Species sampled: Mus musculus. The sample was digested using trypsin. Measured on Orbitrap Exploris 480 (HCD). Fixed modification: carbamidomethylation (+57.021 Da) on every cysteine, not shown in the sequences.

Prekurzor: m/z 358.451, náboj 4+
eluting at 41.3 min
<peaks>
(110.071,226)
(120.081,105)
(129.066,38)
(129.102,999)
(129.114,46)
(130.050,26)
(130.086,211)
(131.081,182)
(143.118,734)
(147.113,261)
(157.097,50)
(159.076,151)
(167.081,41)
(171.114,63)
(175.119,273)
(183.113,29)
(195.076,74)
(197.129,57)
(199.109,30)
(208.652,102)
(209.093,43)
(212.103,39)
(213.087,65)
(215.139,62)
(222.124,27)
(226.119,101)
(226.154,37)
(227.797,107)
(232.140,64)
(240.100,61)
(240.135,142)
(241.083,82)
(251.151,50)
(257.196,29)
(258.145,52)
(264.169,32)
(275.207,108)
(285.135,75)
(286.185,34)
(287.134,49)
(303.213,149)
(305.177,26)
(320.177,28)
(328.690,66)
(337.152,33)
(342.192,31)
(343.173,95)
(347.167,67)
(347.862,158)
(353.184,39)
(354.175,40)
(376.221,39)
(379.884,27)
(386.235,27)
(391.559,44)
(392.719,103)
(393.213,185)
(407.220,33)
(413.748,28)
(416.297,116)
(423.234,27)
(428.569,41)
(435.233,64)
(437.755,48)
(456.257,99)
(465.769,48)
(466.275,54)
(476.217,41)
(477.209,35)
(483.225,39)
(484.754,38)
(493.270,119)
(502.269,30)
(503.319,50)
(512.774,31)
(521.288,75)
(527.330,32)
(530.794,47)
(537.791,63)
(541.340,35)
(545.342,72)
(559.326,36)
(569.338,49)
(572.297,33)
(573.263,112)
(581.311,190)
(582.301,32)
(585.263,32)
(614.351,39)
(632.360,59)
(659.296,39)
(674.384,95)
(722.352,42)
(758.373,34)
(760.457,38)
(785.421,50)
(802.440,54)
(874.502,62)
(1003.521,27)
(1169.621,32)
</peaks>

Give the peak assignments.
147.113 y1 | 275.207 y2 | 503.319 y4 | 632.360 y5 | 760.457 y6 | 874.502 y7 | 437.755 y7++ | 502.269 y8++ | 537.791 y9++ | 581.311 y10++ | 157.097 b2 | 130.086 y1-NH3 | 257.196 y2-H2O | 386.235 y3-H2O | 614.351 y5-H2O | 493.270 y8-H2O++ | 572.297 y10-H2O++ | 129.102 a2 | 240.135 int. GIS-H2O | 258.145 int. GIS

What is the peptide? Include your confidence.
VGISAENKEVEKK (0.99)

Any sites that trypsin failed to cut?
Uncut after K8 and K12; total 2.

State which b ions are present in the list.
b2.